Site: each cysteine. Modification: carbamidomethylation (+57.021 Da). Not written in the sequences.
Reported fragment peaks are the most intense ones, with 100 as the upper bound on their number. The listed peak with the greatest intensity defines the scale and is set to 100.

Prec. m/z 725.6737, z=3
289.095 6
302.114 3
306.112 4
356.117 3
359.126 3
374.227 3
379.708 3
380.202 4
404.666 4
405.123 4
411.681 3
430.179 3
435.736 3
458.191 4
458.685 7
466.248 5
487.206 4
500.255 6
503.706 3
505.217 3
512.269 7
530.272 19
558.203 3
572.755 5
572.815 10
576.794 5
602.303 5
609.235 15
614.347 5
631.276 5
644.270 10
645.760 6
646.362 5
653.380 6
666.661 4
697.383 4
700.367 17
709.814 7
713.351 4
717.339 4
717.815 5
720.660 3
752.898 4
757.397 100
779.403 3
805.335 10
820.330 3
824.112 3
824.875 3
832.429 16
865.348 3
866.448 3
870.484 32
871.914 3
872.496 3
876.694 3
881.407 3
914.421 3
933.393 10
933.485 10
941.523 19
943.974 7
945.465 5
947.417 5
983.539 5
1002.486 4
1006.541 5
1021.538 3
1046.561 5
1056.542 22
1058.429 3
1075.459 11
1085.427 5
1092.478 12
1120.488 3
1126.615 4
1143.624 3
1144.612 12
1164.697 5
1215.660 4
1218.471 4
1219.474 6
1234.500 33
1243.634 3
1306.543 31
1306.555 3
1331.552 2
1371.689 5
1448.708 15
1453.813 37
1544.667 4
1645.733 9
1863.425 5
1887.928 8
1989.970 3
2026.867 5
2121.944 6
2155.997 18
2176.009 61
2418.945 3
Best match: CQKICDQWDALGSLTHSR, probability 0.99
Elemental formula: C90H143N29O30S2; Calculated mass: 2173.9997 Da; Intensity explained: 41%; Taxon: Homo sapiens
Fragment assignments: 500.255 y4, 700.367 y6, 757.397 y7, 870.484 y8, 435.736 y8^2, 941.523 y9, 1056.542 y10, 1645.733 y14, 943.974 y16^2, 289.095 b2, 530.272 b4, 805.335 b6, 933.393 b7, 1234.500 b9, 709.814 b11^2, 512.269 b4-H2O, 458.191 b7-H2O^2, 458.685 b7-NH3^2, 609.235 b9-NH3^2, 644.270 b10-H2O^2, 1544.667 b13-H2O, 302.114 int WD

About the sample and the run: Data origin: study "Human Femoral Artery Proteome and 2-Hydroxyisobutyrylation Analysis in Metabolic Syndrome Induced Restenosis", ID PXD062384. The analysed material came from Homo sapiens. Enzymatic digestion was performed using trypsin. The data come from timsTOF Pro. Multiply charged fragments may be listed at their singly charged m/z, since the data were charge-deconvoluted.